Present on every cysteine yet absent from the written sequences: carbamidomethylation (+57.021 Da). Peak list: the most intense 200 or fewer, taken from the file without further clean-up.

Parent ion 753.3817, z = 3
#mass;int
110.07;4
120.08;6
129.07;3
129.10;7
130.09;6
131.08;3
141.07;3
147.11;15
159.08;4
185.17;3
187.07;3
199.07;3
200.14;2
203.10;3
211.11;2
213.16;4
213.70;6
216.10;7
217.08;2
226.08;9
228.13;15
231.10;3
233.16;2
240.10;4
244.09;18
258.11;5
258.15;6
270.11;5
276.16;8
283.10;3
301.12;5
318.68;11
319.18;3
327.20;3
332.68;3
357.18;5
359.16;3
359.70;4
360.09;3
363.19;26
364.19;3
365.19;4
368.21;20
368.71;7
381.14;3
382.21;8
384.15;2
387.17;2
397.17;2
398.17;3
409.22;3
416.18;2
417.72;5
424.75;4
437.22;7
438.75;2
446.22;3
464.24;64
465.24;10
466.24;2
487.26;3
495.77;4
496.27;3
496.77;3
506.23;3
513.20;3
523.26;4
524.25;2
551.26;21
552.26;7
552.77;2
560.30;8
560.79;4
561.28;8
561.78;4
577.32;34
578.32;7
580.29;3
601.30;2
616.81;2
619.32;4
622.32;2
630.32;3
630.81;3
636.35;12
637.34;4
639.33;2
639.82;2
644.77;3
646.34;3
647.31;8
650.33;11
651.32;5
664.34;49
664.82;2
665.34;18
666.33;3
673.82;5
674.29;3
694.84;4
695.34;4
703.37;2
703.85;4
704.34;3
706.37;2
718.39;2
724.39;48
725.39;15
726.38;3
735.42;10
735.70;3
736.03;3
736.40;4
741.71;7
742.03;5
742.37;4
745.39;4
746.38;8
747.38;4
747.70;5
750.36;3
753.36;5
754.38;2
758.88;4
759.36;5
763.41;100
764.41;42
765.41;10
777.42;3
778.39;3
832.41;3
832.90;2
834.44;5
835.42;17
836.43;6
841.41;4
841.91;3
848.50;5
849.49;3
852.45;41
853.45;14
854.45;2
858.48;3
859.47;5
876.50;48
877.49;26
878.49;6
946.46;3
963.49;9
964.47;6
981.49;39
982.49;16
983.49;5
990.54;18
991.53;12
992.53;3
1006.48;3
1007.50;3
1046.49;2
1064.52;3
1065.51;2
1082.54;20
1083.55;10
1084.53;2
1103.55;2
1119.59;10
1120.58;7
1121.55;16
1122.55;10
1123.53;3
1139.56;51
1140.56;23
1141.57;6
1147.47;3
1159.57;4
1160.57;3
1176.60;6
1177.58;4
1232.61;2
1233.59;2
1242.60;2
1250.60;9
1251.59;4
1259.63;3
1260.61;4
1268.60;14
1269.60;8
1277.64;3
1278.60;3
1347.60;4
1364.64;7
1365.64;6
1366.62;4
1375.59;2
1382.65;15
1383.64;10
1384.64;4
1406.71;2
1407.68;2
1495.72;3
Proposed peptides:
* LGEHNIVINEGTEQFITSEK, confident
Molecular formula: C98H156N26O35; Error: +0.3 ppm; Cleavages seen: 16 of 19; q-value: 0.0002
Interpreted peaks: b7 at 763.41 | y4 at 464.24 | y10 at 1139.56 | b6 at 664.34 | y6 at 724.39 | b8 at 876.50 | b7 iso1 at 764.41 | y7 at 852.45 | y8 at 981.49 | y5 at 577.32 | y3 at 363.19 | y10 iso1 at 1140.56 | b5 at 551.26 | y9 at 1082.54 | b9 at 990.54 | internal NE at 244.09 | y7-NH3 at 835.42 | y10-H2O at 1121.55 | y8 iso1 at 982.49 | y12 at 1382.65 | y1 at 147.11 | internal NI at 228.13 | y6 iso1 at 725.39 | y7 iso1 at 853.45 | y11 at 1268.60 | a6 at 636.35 | y12 iso1 at 1383.64 | y4 iso1 at 465.24 | b10 at 1119.59 | a7 at 735.42 | y10-H2O iso1 at 1122.55 | b7 iso2 at 765.41 | y9 iso1 at 1083.55 | y8-H2O at 963.49 | internal NE-H2O at 226.08 | y11-H2O at 1250.60 | b7-NH3 at 746.38 | b7^2 at 382.21 | b10^2 at 560.30 | y11 iso1 at 1269.60 | b6-NH3 at 647.31 | y10-H2O^2 at 561.28 | y2 at 276.16 | internal NE-CO at 216.10 | b5 iso1 at 552.26 | y5 iso1 at 578.32 | y12-H2O at 1364.64 | y1-H2O at 129.10 | b4 at 437.22 | y10 iso2 at 1141.57 | y7-NH3 iso1 at 836.43 | y1-NH3 at 130.09 | imm(F) at 120.08 | b11 at 1176.60 | y8-NH3 at 964.47 | y2-H2O at 258.15 | y12-H2O iso1 at 1365.64 | internal NEG at 301.12 | internal EQ at 258.11 | internal INE at 357.18 | y7-H2O at 834.44 | b8-NH3 at 859.47 | b14-NH3^2 at 759.36 | a8 at 848.50 | y7-H2O^2 at 417.72 | prec-NH3^3 at 747.70 | internal EQ-H2O at 240.10 | a5 at 523.26 | b7-NH3 iso1 at 747.38 | b13^2 at 703.85 | b13-H2O^2 at 694.84 | b9^2 at 495.77 | y12 iso2 at 1384.64 | b13-H2O^2 iso1 at 695.34 | imm(H) at 110.07 | b10^2 iso1 at 560.79 | internal IV at 213.16 | b12-NH3 at 1260.61 | internal GT at 159.08 | y10-H2O^2 iso1 at 561.78 | b14-H2O^2 at 758.88 | y11-NH3 at 1251.59 | b15^2 at 841.41 | internal HNI at 365.19 | internal TE at 231.10 | y4-H2O at 446.22 | y3 iso1 at 364.19 | y13 at 1495.72 | internal GT-H2O at 141.07 | internal NIV at 327.20 | b12-H2O at 1259.63 | internal NEG-H2O at 283.10 | b6^2 at 332.68 | a4 at 409.22 | y9-H2O at 1064.52 | b15-H2O^2 at 832.41 | b15^2 iso1 at 841.91 | b12-H2O^2 at 630.32 | b11-NH3^2 at 580.29 | internal GE at 187.07 | b8-H2O at 858.48 | b6-H2O at 646.34 | internal SE-H2O at 199.07 | internal IV-CO at 185.17 | internal GT-CO at 131.08 | internal TE-CO at 203.10 | b9-NH3^2 at 487.26 | b12-NH3^2 at 630.81 | b13 at 1406.71 | b8^2 at 438.75 | internal GTEQ at 416.18 | b12^2 at 639.33 | y9-NH3 at 1065.51 | y7 iso2 at 854.45 | internal SE at 217.08 | internal NI-CO at 200.14

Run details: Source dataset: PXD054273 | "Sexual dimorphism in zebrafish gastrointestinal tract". The sample was sourced from Danio rerio. Sample details: material: gastrointestinal tract. Proteins were digested with trypsin. Run on Q Exactive HF, fragmented with HCD.